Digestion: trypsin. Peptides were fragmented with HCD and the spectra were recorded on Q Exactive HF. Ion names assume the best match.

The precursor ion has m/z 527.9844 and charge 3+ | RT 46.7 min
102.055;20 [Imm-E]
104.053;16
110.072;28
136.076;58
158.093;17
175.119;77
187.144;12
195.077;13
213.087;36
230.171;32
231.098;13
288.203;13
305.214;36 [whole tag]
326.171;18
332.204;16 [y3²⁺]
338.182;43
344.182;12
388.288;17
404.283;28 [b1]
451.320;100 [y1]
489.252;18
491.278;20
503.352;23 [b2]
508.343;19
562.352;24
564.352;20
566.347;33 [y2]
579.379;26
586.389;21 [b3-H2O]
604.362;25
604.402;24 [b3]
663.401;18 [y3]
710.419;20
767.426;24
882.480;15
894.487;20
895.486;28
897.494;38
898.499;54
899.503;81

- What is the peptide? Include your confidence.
  (+304.21)-VVTVESPDK(+304.21)
Estimated confidence: near certain

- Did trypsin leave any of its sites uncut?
  No.

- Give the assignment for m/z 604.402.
  The ion at m/z 604.402 is b3, corresponding to the first 3 residues (VVT), charge 1+.